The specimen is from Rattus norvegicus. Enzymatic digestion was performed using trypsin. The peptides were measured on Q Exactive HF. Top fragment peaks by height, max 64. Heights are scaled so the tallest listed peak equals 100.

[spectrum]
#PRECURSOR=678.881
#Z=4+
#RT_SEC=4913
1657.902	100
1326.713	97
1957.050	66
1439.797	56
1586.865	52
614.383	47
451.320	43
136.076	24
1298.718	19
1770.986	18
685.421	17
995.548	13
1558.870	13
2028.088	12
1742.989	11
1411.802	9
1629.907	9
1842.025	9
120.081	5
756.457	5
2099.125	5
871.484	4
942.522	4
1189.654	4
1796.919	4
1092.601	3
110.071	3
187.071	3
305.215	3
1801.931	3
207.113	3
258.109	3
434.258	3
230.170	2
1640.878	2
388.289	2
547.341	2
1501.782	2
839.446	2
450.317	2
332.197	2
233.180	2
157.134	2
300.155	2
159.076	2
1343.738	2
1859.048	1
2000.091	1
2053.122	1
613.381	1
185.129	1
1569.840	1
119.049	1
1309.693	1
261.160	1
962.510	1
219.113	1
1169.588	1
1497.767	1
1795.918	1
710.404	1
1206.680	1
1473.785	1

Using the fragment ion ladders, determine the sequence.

Precursor neutral mass is 2711.495 Da (m/z 678.881, charge state 4+).

Beginning at water plus a proton (19.018), read the y ions from the C-terminus:
y1 451.320: +432.302 = K(+304.21)
y2 614.383: +163.063 = Y
y3 685.421: +71.038 = A
y4 756.457: +71.036 = A
y5 871.484: +115.027 = D
y6 942.522: +71.038 = A
Delta (MH+ - last y): 1769.98 = an unresolved gap

b ladder from the N-terminus, baseline proton = 1.007:
b1 434.258: +433.251 = E with the terminal +304.21
b2 547.341: +113.083 = L/I
b3 710.404: +163.063 = Y
b4 839.446: +129.042 = E
b5 995.548: +156.102 = R
b6 1092.601: +97.053 = P
b7 1189.654: +97.053 = P
b8 1326.713: +137.059 = H
b9 1439.797: +113.084 = L/I
b10 1586.865: +147.068 = F
b11 1657.902: +71.037 = A
b12 1770.986: +113.084 = L/I
b13 1842.025: +71.039 = A
b14 1957.050: +115.025 = D
b15 2028.088: +71.038 = A
b16 2099.125: +71.037 = A
Difference between MH+ less water and the last b ion: 595.37 = perhaps K(+304.21) + Y (order unknown)

The matching peptide is (+304.21)-ELYERPPHLFAIADAAYK(+304.21); 2711.493 Da is its calculated mass. The masses do not tell L from I, so that choice is not read from the ladders.

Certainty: very high, 99%
Explained peaks: y1+ = 451.320, y2+ = 614.383, y3+ = 685.421, y4+ = 756.457, y5+ = 871.484, y6+ = 942.522, b1+ = 434.258, b2+ = 547.341, b3+ = 710.404, b4+ = 839.446, b5+ = 995.548, b6+ = 1092.601, b7+ = 1189.654, b8+ = 1326.713, b9+ = 1439.797, b10+ = 1586.865, b11+ = 1657.902, b12+ = 1770.986, b13+ = 1842.025, b14+ = 1957.050, b15+ = 2028.088, b16+ = 2099.125, b8-NH3+ = 1309.693, b10-NH3+ = 1569.840, b11-NH3+ = 1640.878, a8+ = 1298.718, a9+ = 1411.802, a10+ = 1558.870, a11+ = 1629.907, a12+ = 1742.989, a15+ = 2000.091, internal AI-CO = 157.134, internal AD-CO = 159.076, internal AI = 185.129, internal AD = 187.071, internal FA = 219.113, internal ADA = 258.109, internal LF = 261.160, internal IAD = 300.155, internal LFA = 332.197, imm H = 110.071, imm F = 120.081, imm Y = 136.076, whole tag = 305.215